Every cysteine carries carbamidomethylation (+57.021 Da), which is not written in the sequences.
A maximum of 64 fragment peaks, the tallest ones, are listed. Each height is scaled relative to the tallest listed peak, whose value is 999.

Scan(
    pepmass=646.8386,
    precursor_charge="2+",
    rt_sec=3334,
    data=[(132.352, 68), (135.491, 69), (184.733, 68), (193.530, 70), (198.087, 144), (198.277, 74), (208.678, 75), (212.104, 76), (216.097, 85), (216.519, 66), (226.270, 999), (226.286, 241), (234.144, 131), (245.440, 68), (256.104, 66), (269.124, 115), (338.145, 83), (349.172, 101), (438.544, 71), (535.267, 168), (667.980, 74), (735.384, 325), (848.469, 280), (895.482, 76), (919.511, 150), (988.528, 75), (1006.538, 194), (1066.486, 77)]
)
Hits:
1. AGSASALSLSVDSK, 99%
Modifications: none; Molecular formula: C53H93N15O22; Error: +0.5 ppm; Explained intensity: 43%; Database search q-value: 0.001; Protein match: Acyl-coenzyme A oxidase (CHLRE_16g687350v5, A0A2K3CUM5); Position in protein: 21-34; Organism: Chlamydomonas reinhardtii; Termini: one end was not made by the enzyme
Assigned peaks:
b3-H2O	198.087
b3	216.097
y2	234.144
b4-H2O	269.124
y3	349.172
y5	535.267
y7	735.384
y8	848.469
y9	919.511
y10-H2O	988.528
y10	1006.538

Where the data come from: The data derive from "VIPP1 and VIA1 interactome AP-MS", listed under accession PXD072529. Organisms in this study: Synechocystis sp. PCC 6803 and Chlamydomonas reinhardtii. Recorded for this sample: extract: co-immunoprecipitation eluate, in-gel trypsin digest. The protease here was trypsin. Spectra were acquired by HCD fragmentation.